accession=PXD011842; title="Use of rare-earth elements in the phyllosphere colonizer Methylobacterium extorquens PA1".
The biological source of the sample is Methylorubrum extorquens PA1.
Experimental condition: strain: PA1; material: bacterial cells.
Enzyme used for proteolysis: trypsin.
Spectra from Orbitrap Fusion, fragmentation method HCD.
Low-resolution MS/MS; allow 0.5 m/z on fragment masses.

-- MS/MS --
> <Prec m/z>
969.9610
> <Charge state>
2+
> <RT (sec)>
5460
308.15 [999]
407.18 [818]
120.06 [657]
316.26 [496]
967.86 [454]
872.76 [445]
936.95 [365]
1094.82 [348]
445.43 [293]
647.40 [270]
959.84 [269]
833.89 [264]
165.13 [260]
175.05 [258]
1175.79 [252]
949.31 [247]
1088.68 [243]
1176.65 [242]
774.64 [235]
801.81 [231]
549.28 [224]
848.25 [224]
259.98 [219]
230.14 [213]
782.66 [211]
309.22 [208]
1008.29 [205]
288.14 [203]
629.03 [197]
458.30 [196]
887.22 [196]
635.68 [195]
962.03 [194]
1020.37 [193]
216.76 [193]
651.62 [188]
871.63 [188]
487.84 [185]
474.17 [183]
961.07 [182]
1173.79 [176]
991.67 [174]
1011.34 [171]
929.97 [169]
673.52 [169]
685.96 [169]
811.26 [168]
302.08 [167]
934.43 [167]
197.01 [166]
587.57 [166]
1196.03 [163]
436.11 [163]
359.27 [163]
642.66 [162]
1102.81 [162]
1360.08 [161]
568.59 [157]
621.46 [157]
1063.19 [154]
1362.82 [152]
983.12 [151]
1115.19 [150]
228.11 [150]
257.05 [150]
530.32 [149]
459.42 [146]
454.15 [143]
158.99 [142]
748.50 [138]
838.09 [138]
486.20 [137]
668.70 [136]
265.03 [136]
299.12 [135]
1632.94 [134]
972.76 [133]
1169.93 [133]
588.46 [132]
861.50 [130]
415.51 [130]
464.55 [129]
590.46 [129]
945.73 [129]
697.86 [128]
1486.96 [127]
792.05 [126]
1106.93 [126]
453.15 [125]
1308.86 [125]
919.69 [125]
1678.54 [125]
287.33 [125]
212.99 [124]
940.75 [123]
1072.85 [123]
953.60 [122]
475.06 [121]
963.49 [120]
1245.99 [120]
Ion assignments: y1 175.05; y2 288.14; b2 308.15; y3 359.27; b3 407.18; y5 587.57; y8 872.76; y11 1175.79
Match: FC(+57.02)VLDETDSGLDIDALR
Assignment confidence: 99%
Formula: C82H131N21O31S
Intensity explained: 16%
Cleavages seen: 8 of 16
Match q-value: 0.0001
From protein: Fe-S cluster assembly ATPase SufC (sufC, A0A1S1P444)
Location: 166-182
Organism: Methylorubrum extorquens